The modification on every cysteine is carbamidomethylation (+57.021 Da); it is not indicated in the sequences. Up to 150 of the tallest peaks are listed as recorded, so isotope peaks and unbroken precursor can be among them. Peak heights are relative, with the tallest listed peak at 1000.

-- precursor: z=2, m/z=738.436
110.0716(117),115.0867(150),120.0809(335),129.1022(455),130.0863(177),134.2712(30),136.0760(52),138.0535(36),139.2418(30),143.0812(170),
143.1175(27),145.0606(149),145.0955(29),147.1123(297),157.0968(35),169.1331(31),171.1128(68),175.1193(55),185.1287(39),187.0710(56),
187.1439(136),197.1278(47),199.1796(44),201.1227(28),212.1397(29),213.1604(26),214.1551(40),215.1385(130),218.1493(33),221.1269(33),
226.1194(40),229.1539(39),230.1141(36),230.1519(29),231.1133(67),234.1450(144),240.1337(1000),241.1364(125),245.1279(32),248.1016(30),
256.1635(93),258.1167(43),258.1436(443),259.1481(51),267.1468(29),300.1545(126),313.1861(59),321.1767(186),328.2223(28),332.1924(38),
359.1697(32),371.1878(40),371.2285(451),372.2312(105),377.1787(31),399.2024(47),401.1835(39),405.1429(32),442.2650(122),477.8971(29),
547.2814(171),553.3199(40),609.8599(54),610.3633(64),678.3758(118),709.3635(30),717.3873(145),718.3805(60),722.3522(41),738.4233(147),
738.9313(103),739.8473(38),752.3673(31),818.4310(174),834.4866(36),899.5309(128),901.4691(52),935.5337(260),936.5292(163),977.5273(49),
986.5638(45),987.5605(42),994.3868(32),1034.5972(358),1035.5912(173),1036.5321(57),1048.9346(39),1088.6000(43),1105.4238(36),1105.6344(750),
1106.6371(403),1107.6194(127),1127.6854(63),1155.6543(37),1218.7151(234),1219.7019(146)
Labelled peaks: y1+ +K 147.1123, y2+ +S 234.1450, y3+ +S 321.1767, y6+ +PFI 678.3758, y7+ +R 834.4866, y8+ +T 935.5337, y9+ +V 1034.5972, y10+ +A 1105.6344, y10++ 553.3199, y11+ +L 1218.7151, y11++ 609.8599, b1+ +[Carbamyl]-T 145.0606, b2+ +L 258.1436, b3+ +L 371.2285, b4+ +A 442.2650, y1-H2O+ 129.1022, y1-NH3+ 130.0863, y10-NH3+ 1088.6000, b2-H2O+ 240.1337, a2+ 230.1519, internal-AV-CO 143.1175, internal-AV 171.1128, internal-LA 185.1287, internal-VT 201.1227, internal-PF 245.1279, imm. F 120.0809, b2-H2O+ isotope 241.1364, b2+ isotope 259.1481, b3+ isotope 372.2312, y11++ isotope 610.3633, y8+ isotope 936.5292, y10+ isotope 1106.6371
Ranked matches:
#1 [Carbamyl]-TLLAVTRPFISSK (prob. 0.50)
#2 [Carbamyl]-TILAVTRPFISSK (prob. 0.50)
These differ only by I and L, which have the same mass.
Measured neutral mass: 1474.857 Da

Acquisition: The sample was sourced from Homo sapiens. The sample: material: lung tissue; clinical group: lung squamous cell carcinoma tumor; method: label-free LC-MS/MS, Q Exactive, basic reversed-phase fractionation; fraction: bRPLC fraction 11. Peptides were produced with trypsin as the protease. Fragmentation method: HCD.